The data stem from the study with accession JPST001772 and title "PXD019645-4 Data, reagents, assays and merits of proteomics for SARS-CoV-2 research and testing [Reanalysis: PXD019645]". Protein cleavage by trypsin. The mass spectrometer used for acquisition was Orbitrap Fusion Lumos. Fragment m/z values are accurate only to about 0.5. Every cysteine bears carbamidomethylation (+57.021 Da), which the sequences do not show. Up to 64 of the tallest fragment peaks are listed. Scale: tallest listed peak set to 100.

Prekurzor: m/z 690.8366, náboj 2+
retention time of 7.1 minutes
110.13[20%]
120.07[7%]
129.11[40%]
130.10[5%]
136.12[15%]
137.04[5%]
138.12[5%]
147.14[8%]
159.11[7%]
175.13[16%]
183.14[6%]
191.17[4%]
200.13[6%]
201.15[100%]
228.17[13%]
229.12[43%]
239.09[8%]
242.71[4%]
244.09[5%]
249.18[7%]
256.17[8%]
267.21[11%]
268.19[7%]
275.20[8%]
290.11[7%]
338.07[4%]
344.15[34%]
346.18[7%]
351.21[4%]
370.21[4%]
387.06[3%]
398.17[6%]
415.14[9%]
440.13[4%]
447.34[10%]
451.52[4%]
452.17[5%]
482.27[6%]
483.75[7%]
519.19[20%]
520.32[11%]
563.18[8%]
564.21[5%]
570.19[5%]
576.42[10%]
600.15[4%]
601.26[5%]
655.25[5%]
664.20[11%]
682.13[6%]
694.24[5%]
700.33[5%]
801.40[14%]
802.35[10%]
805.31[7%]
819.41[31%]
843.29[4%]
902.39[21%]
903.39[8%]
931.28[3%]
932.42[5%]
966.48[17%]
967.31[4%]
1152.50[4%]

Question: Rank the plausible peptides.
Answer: DLDAFENETAKK 0.99

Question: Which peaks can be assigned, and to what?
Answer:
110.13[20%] ?
120.07[7%] imm. F
129.11[40%] y1-H2O+
130.10[5%] ?
136.12[15%] ?
137.04[5%] ?
138.12[5%] ?
147.14[8%] y1+
159.11[7%] ?
175.13[16%] ?
183.14[6%] ?
191.17[4%] ?
200.13[6%] ?
201.15[100%] a2+
228.17[13%] ?
229.12[43%] b2+
239.09[8%] ?
242.71[4%] ?
244.09[5%] ?
249.18[7%] ?
256.17[8%] ?
267.21[11%] ?
268.19[7%] ?
275.20[8%] y2+
290.11[7%] ?
338.07[4%] ?
344.15[34%] b3+
346.18[7%] y3+
351.21[4%] ?
370.21[4%] ?
387.06[3%] ?
398.17[6%] b4-NH3+
415.14[9%] b4+
440.13[4%] ?
447.34[10%] y4+
451.52[4%] ?
452.17[5%] ?
482.27[6%] ?
483.75[7%] y8++
519.19[20%] y9++
520.32[11%] ?
563.18[8%] ?
564.21[5%] ?
570.19[5%] ?
576.42[10%] y5+
600.15[4%] ?
601.26[5%] ?
655.25[5%] ?
664.20[11%] ?
682.13[6%] ?
694.24[5%] ?
700.33[5%] ?
801.40[14%] y7-H2O+
802.35[10%] ?
805.31[7%] b7+
819.41[31%] y7+
843.29[4%] ?
902.39[21%] ?
903.39[8%] ?
931.28[3%] ?
932.42[5%] ?
966.48[17%] y8+
967.31[4%] y8+ 13C
1152.50[4%] y10+

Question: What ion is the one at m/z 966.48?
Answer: Ion: y8+. m/z: 966.48. Corresponds to the last 8 residues (FENETAKK), charge 1+.

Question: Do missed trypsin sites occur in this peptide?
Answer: It contains 1, located after K11.

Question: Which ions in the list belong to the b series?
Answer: b2, b3, b4 and b7.

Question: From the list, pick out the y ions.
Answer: y1, y2, y3, y4, y5, y7, y8, y9 and y10.